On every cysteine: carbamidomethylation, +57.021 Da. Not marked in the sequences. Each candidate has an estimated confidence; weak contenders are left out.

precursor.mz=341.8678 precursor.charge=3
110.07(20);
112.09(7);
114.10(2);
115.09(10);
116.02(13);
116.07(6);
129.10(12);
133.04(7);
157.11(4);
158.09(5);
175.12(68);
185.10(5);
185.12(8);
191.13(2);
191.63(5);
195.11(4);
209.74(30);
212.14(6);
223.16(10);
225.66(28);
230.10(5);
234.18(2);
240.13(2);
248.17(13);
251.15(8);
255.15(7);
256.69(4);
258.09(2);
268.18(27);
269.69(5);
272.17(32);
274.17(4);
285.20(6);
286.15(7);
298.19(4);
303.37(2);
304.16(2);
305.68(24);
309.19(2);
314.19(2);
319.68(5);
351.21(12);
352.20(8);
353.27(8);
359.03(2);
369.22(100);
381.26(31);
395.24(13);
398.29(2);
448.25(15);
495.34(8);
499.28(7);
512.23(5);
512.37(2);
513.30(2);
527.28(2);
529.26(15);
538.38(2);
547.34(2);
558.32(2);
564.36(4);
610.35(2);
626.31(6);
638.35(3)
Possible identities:
#1 KRLPCPPR - 50%
#2 KRIPCPPR - 50%
I/L variants: identical fragment masses.
Ions assigned (first sequence):
112.09: imm(R-NH3)
133.04: imm(C(cam))
157.11: y1-H2O
158.09: y1-NH3
175.12: y1
185.12: y3 2+
191.13: b3-NH3 2+
195.11: internal PP
230.10: internal PC-CO
248.17: b4 2+
255.15: y2-NH3
258.09: internal PC
268.18: b2-NH3
272.17: y2
285.20: b2
319.68: b5-NH3 2+
351.21: y3-H2O
352.20: y3-NH3
369.22: y3
381.26: b3-NH3
398.29: b3
448.25: y7 2+
495.34: b4
512.23: y4-NH3
527.28: internal RLPC
529.26: y4
626.31: y5
638.35: b5-NH3

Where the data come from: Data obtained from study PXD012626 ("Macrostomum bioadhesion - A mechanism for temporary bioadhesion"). Taxonomy: Macrostomum lignano. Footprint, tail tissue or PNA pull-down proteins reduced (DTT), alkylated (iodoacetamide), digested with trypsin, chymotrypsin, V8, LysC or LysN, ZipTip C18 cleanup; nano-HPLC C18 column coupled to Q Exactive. Conditions of this sample: strain: DV1; material: tail tissue; extract: deglycosylated. The digestion used trypsin. Setup: Q Exactive, HCD.